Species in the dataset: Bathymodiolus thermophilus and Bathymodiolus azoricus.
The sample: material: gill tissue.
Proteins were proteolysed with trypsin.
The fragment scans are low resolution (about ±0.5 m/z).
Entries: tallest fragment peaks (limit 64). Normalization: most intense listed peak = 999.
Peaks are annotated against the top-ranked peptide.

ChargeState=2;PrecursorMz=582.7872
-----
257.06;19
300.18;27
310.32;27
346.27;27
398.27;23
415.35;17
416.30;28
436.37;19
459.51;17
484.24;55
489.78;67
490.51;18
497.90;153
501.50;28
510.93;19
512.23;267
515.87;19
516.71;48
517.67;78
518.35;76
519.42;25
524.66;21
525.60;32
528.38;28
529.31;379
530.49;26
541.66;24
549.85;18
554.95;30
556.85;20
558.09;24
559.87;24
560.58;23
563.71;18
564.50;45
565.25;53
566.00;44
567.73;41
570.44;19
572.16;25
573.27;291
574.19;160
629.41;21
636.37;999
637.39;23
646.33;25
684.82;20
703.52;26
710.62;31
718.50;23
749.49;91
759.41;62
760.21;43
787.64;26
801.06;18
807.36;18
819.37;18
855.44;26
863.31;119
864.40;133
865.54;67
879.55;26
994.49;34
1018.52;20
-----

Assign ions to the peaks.
310.32: y2, 636.37: y5, 749.49: y6, 863.31: y7, 994.49: y8, 497.90: y8 2+, 416.30: b4, 529.31: b5, 855.44: b8, 1018.52: b9, 398.27: b4-H2O, 512.23: b5-NH3, 530.49: b5 isotope, 637.39: y5 isotope

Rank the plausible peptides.
GLMNIPDNYK
Confidence: strong

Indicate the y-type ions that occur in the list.
y2, y5, y6, y7 and y8.